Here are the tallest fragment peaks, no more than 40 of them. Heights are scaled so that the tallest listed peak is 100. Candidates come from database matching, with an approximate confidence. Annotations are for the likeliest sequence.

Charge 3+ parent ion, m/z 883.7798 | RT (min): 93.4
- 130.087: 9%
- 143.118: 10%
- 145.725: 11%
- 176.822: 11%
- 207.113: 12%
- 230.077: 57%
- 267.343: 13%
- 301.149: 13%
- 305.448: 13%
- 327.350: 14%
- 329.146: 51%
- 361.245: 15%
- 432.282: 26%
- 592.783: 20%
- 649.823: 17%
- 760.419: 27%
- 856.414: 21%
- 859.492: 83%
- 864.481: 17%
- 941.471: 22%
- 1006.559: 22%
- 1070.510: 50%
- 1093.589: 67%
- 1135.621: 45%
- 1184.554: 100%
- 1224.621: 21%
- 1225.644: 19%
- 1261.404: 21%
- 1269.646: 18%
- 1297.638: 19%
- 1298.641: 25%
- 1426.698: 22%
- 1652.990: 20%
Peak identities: 361.245 (y3 +TLK), 432.282 (y4 +A), 760.419 (y7 +DNV), 859.492 (y8 +V), 1006.559 (y9 +F), 1093.589 (y10 +S), 1224.621 (y11 +M), 230.077 (b2 +(+57.02)-DG), 329.146 (b3 +V), 941.471 (b8), 1070.510 (b9 +E), 1184.554 (b10 +N), 592.783 (b10²⁺), 1297.638 (b11 +L), 130.087 (y1-NH3), 301.149 (a3), 1269.646 (a11), 1298.641 (b11 iso1)
Proposed sequence: (+57.02)-DGVLLRDDENLQMSFVDNVATLK, moderate, 65% / D(+57.02)GVLLRDDENLQMSFVDNVATLK, very low, 5%

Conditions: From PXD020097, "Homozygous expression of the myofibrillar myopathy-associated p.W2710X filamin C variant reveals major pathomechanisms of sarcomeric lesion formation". The sample was taken from Mus musculus. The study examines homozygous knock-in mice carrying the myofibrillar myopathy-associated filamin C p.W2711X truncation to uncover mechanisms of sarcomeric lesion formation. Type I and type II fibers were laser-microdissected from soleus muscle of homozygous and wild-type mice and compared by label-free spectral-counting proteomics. Digest: trypsin. The instrument used was Q Exactive.